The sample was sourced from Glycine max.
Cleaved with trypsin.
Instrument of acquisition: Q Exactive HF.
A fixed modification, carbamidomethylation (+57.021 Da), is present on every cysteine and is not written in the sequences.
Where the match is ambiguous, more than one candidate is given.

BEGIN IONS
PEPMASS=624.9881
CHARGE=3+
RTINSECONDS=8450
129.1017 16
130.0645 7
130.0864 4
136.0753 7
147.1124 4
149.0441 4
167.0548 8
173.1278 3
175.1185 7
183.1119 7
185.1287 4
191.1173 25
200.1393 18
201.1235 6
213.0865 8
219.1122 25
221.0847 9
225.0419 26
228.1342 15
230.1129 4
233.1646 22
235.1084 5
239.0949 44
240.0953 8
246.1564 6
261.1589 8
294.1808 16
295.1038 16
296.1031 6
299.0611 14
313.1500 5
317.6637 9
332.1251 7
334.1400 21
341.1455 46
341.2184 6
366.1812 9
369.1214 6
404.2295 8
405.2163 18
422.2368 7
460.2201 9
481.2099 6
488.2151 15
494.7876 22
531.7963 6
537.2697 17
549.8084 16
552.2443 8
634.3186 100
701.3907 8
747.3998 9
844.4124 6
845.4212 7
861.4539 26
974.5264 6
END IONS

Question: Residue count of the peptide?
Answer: 16 amino acid residues.

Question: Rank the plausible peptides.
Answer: FAFADFSLLNLPDQFK
Estimated probability: 99%

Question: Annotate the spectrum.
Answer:
| m/z | ion |
|---|---|
| 147.1124 | y1 |
| 294.1808 | y2 |
| 422.2368 | y3 |
| 537.2697 | y4 |
| 634.3186 | y5 |
| 317.6637 | y5++ |
| 747.3998 | y6 |
| 861.4539 | y7 |
| 974.5264 | y8 |
| 219.1122 | b2 |
| 366.1812 | b3 |
| 552.2443 | b5 |
| 129.1017 | y1-H2O |
| 130.0864 | y1-NH3 |
| 404.2295 | y3-H2O |
| 405.2163 | y3-NH3 |
| 844.4124 | y7-NH3 |
| 191.1173 | a2 |
| 334.1400 | int(FAD) |
| 341.1455 | int(PDQ) |
| 341.2184 | int(LLN) |
| 481.2099 | int(FADF) |
| 488.2151 | int(PDQF) |
| 845.4212 | y7-NH3 iso1 |

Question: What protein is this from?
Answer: Granule-bound starch synthase 1, chloroplastic/amyloplastic (LOC100817424, I1MKC8), residues 278 to 293; the same sequence is also encoded elsewhere (other genes: 1).